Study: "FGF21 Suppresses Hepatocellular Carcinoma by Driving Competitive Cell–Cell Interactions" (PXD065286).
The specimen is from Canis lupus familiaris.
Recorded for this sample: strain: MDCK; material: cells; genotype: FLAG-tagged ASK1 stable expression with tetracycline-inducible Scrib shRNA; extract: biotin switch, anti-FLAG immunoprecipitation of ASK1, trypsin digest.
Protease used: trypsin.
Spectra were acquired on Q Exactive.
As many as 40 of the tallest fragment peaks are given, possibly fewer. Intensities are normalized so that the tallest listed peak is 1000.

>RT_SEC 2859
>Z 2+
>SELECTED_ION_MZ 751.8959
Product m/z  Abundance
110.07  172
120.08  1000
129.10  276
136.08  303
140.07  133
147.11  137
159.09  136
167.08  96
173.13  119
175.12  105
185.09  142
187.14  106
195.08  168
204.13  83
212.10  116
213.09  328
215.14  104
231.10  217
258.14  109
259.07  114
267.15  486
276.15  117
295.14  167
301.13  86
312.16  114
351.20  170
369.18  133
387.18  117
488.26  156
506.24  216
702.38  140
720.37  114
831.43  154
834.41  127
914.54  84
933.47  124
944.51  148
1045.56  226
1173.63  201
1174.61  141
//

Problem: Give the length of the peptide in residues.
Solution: Its length is 14 residues.

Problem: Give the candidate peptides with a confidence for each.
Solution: ETVGATLETLHFGK
Certainty: 99%

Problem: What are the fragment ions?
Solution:
m/z 120.08: immonium F
m/z 213.09: b2-H2O
m/z 129.10: y1-H2O
m/z 1045.56: y9
m/z 231.10: b2
m/z 1173.63: y11
m/z 110.07: immonium H
m/z 351.20: y3
m/z 488.26: y4
m/z 831.43: y7
m/z 944.51: y8
m/z 702.38: y6
m/z 147.11: y1
m/z 369.18: b4-H2O
m/z 387.18: b4
m/z 312.16: b3-H2O
m/z 258.14: internal TVG
m/z 187.14: internal TL-CO
m/z 215.14: internal TL
m/z 204.13: y2

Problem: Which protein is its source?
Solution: mitogen-activated protein kinase kinase kinase (MAP3K5, A0A8C0M897), residues 113 to 126.

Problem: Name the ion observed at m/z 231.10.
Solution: You are looking at b2 at m/z 231.10, which corresponds to the first 2 residues (ET), charge 1+.

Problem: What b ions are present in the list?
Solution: b2 and b4.

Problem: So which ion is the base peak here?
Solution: m/z 120.08 is assigned as immonium F, that is, the immonium ion of phenylalanine.